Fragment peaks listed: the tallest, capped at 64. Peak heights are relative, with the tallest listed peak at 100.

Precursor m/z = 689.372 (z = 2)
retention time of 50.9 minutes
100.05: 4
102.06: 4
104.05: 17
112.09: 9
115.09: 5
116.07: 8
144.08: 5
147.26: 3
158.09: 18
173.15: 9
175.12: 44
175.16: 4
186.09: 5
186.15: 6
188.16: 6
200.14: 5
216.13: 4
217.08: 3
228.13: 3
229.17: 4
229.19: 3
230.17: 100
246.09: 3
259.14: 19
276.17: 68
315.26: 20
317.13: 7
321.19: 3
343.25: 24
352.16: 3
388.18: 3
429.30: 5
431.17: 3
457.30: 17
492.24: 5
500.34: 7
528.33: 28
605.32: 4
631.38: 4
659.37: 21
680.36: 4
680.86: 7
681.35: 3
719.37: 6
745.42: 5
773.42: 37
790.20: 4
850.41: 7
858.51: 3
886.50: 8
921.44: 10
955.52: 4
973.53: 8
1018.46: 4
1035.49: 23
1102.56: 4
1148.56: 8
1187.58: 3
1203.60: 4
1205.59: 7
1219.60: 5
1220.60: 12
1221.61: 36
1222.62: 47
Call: [+229.1629]-LNAMNISETR, confident
PTMs: a TMT 6/10/11-plex tag on the N-terminus; Explained intensity: 75%; Bonds covered: 9 of 9; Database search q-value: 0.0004; Source protein: Nebulin-related-anchoring protein (NRAP, G1T0G9); Taxon: Oryctolagus cuniculus; Residues whose order the peaks leave open: none
Matched peaks:
100.05: 4 [none]
102.06: 4 [imm E]
104.05: 17 [imm M]
112.09: 9 [imm R-NH3]
115.09: 5 [none]
116.07: 8 [none]
144.08: 5 [none]
147.26: 3 [none]
158.09: 18 [y1-NH3+]
173.15: 9 [none]
175.12: 44 [y1+]
175.16: 4 [none]
186.09: 5 [NA internal]
186.15: 6 [none]
188.16: 6 [none]
200.14: 5 [NI-CO internal]
216.13: 4 [none]
217.08: 3 [SE internal]
228.13: 3 [NI internal]
229.17: 4 [none]
229.19: 3 [none]
230.17: 100 [intact tag]
246.09: 3 [MN internal]
259.14: 19 [y2-NH3+]
276.17: 68 [y2+]
315.26: 20 [a1+]
317.13: 7 [NAM internal]
321.19: 3 [none]
343.25: 24 [b1+]
352.16: 3 [none]
388.18: 3 [y3-NH3+]
429.30: 5 [a2+]
431.17: 3 [NAMN internal]
457.30: 17 [b2+]
492.24: 5 [y4+]
500.34: 7 [a3+]
528.33: 28 [b3+]
605.32: 4 [y5+]
631.38: 4 [a4+]
659.37: 21 [b4+]
680.36: 4 [precursor-H2O++]
680.86: 7 [precursor-NH3++]
681.35: 3 [none]
719.37: 6 [y6+]
745.42: 5 [a5+]
773.42: 37 [b5+]
790.20: 4 [none]
850.41: 7 [y7+]
858.51: 3 [a6+]
886.50: 8 [b6+]
921.44: 10 [y8+]
955.52: 4 [b7-H2O+]
973.53: 8 [b7+]
1018.46: 4 [y9-NH3+]
1035.49: 23 [y9+]
1102.56: 4 [b8+]
1148.56: 8 [none]
1187.58: 3 [none]
1203.60: 4 [none]
1205.59: 7 [none]
1219.60: 5 [none]
1220.60: 12 [none]
1221.61: 36 [none]
1222.62: 47 [none]

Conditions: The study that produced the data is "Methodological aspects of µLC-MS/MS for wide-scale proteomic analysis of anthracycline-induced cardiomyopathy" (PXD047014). Sample species: Oryctolagus cuniculus. The sample: strain: New Zealand White; material: left ventricular myocardium; tmt channels: daunorubicin-treated and saline control, 3 animals each. Peptides were generated by digestion with trypsin. Instrument = Q Exactive; fragmentation = HCD.